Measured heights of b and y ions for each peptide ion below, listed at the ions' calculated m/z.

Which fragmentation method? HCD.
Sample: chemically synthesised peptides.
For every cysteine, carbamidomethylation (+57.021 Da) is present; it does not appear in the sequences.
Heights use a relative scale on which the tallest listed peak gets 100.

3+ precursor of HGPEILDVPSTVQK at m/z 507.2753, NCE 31
<pre>
Masse 147.113 Int. 12.1 y_1
Masse 195.088 Int. 1.9 b_2
Masse 267.637 Int. 0.5 b_5++
Masse 275.171 Int. 9.1 y_2
Masse 324.179 Int. 5.2 b_6++
Masse 330.190 Int. 57.5 y_6++
Masse 374.240 Int. 3.8 y_3
Masse 379.724 Int. 2.1 y_7++
Masse 381.693 Int. 2.0 b_7++
Masse 421.183 Int. 17.2 b_4
Masse 475.287 Int. 6.8 y_4
Masse 479.753 Int. 0.5 b_9++
Masse 534.267 Int. 54.5 b_5
Masse 562.320 Int. 14.1 y_5
Masse 647.351 Int. 11.7 b_6
Masse 659.372 Int. 100.0 y_6
Masse 758.441 Int. 5.0 y_7
Masse 762.378 Int. 75.0 b_7
Masse 861.446 Int. 12.0 b_8
Masse 873.468 Int. 10.5 y_8
Masse 986.552 Int. 0.6 y_9
</pre>

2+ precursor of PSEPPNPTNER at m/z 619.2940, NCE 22
<pre>
Masse 175.119 Int. 1.1 y_1
Masse 185.092 Int. 5.8 b_2
Masse 314.135 Int. 22.5 b_3
Masse 411.187 Int. 3.8 b_4
Masse 414.204 Int. 3.4 y_7++
Masse 462.730 Int. 100.0 y_8++
Masse 527.252 Int. 11.1 y_9++
Masse 570.768 Int. 3.5 y_10++
Masse 616.305 Int. 10.9 y_5
Masse 622.283 Int. 7.4 b_6
Masse 730.348 Int. 1.2 y_6
Masse 827.401 Int. 11.4 y_7
Masse 924.453 Int. 47.9 y_8
Masse 1053.496 Int. 4.8 y_9
Masse 1140.528 Int. 6.1 y_10
</pre>

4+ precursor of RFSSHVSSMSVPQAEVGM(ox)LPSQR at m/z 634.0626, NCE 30
<pre>
Masse 175.119 Int. 5.9 y_1
Masse 244.135 Int. 11.4 y_4++
Masse 357.688 Int. 5.9 b_6++
Masse 390.210 Int. 5.1 y_3
Masse 401.204 Int. 5.4 b_7++
Masse 402.705 Int. 5.3 y_7++
Masse 444.720 Int. 4.8 b_8++
Masse 452.239 Int. 12.2 y_8++
Masse 477.566 Int. 4.4 b_13+++
Masse 478.241 Int. 4.6 b_4
Masse 487.262 Int. 100.0 y_4
Masse 501.245 Int. 29.1 b_14+++
Masse 510.240 Int. 14.5 b_9++
Masse 553.756 Int. 44.8 b_10++
Masse 600.346 Int. 21.8 y_5
Masse 603.290 Int. 41.3 b_11++
Masse 615.300 Int. 12.1 b_5
Masse 616.309 Int. 3.9 y_11++
Masse 651.817 Int. 12.0 b_12++
Masse 664.835 Int. 11.9 y_12++
Masse 714.368 Int. 4.2 b_6
Masse 714.369 Int. 4.2 y_13++
Masse 715.846 Int. 29.4 b_13++
Masse 747.382 Int. 16.2 y_6
Masse 751.364 Int. 30.2 b_14++
Masse 801.400 Int. 12.5 b_7
Masse 804.403 Int. 99.5 y_7
Masse 815.886 Int. 28.6 b_15++
Masse 865.420 Int. 5.9 b_16++
Masse 893.931 Int. 6.0 b_17++
Masse 903.472 Int. 31.9 y_8
Masse 967.448 Int. 5.3 b_18++
Masse 1032.514 Int. 18.2 y_9
Masse 1103.551 Int. 12.4 y_10
Masse 1205.573 Int. 53.1 b_11
</pre>

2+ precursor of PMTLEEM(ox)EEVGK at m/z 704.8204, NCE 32
<pre>
Masse 147.113 Int. 21.3 y_1
Masse 204.134 Int. 60.5 y_2
Masse 229.101 Int. 96.0 b_2
Masse 303.203 Int. 34.5 y_3
Masse 330.148 Int. 68.7 b_3
Masse 432.245 Int. 18.4 y_4
Masse 443.232 Int. 6.1 b_4
Masse 561.288 Int. 18.4 y_5
Masse 572.275 Int. 6.2 b_5
Masse 701.317 Int. 6.2 b_6
Masse 708.323 Int. 19.6 y_6
Masse 837.366 Int. 31.0 y_7
Masse 966.408 Int. 63.9 y_8
Masse 977.395 Int. 11.8 b_8
Masse 1079.493 Int. 44.5 y_9
Masse 1106.438 Int. 15.1 b_9
Masse 1180.540 Int. 100.0 y_10
Masse 1311.581 Int. 32.1 y_11
</pre>

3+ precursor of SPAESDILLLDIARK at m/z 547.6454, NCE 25
<pre>
Masse 147.113 Int. 1.8 y_1
Masse 185.092 Int. 20.5 b_2
Masse 244.171 Int. 3.8 y_4++
Masse 256.129 Int. 8.5 b_3
Masse 301.685 Int. 2.0 y_5++
Masse 303.214 Int. 1.0 y_2
Masse 358.227 Int. 6.5 y_6++
Masse 374.251 Int. 4.0 y_3
Masse 385.172 Int. 6.5 b_4
Masse 414.769 Int. 5.6 y_7++
Masse 471.311 Int. 2.9 y_8++
Masse 472.204 Int. 0.9 b_5
Masse 487.335 Int. 5.9 y_4
Masse 527.853 Int. 3.0 y_9++
Masse 585.366 Int. 3.5 y_10++
Masse 587.231 Int. 2.9 b_6
Masse 602.362 Int. 20.2 y_5
Masse 628.882 Int. 28.0 y_11++
Masse 693.404 Int. 32.4 y_12++
Masse 700.315 Int. 8.4 b_7
Masse 715.446 Int. 17.0 y_6
Masse 728.922 Int. 100.0 y_13++
Masse 747.912 Int. 1.6 b_14++
Masse 777.448 Int. 6.9 y_14++
Masse 813.399 Int. 12.2 b_8
Masse 828.530 Int. 7.3 y_7
Masse 926.483 Int. 6.8 b_9
Masse 941.614 Int. 1.6 y_8
Masse 1054.698 Int. 0.5 y_9
Masse 1154.594 Int. 1.2 b_11
</pre>